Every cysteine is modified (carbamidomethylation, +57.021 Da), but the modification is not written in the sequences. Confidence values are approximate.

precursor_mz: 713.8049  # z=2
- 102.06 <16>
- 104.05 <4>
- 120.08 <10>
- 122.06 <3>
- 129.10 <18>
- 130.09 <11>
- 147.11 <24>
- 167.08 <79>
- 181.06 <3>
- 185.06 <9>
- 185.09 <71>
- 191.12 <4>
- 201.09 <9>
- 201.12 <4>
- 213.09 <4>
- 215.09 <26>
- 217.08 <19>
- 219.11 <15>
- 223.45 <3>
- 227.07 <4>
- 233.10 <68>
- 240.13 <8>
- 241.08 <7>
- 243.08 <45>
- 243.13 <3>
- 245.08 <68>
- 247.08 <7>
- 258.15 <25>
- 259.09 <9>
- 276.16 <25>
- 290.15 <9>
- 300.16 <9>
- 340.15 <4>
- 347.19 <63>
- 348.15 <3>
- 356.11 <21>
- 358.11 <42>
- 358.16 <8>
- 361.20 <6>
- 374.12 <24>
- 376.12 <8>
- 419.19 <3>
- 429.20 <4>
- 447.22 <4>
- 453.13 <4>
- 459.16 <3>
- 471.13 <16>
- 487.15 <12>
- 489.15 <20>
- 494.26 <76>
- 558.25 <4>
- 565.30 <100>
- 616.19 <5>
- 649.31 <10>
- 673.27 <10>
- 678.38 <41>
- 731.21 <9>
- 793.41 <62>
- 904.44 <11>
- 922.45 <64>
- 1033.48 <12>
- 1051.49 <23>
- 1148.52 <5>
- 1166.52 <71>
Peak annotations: y1 +K (147.11), y2 +E (276.16), y3 +A (347.19), y4 +F (494.26), y5 +A (565.30), y6 +I (678.38), y7 +D (793.41), y8 +E (922.45), y9 +E (1051.49), y10 +D (1166.52), b3 +EMD (376.12), y1-H2O (129.10), y1-NH3 (130.09), y2-H2O (258.15), y8-H2O (904.44), y9-H2O (1033.48), y10-H2O (1148.52), b2-H2O (243.08), b3-H2O (358.11), b4-H2O (487.15), b5-H2O (616.19), b6-H2O (731.21), a1 (102.06), a2 (233.10), internal AF-CO (191.12), internal AE (201.09), internal DE-CO (217.08), internal AF (219.11), internal DE-H2O (227.07), internal EE-H2O (241.08), internal DE (245.08), internal MD (247.08), internal EE (259.09), internal AFA (290.15), internal DIA (300.16), internal EDI-H2O (340.15), internal FAE (348.15), internal DEE-H2O (356.11), internal EDI (358.16), internal DEE (374.12), internal EDIA (429.20), internal DIAF (447.22), internal DEED (489.15), immonium M (104.05), immonium F (120.08)
Best hit: EMDEEDIAFAEK 99%
Modifications: none
Chemical formula: C60H91N13O25S
Theoretical neutral mass: 1425.5970 Da
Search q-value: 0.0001
Taxon: Verticillium dahliae
Observed mass: 1425.595 Da
Residues whose order the peaks leave open: E1-M2

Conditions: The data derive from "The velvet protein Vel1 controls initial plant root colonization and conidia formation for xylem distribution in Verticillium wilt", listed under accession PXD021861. The origin of the sample is Verticillium dahliae JR2. Sample conditions: strain: JR2; material: mycelium; medium: potato dextrose medium; time: 72 h growth; extract: GFP-Trap affinity pull-down. The proteins underwent trypsin digestion. Data acquired on Q Exactive HF. Fragments with a clear isotope pattern were recalculated as singly charged ions.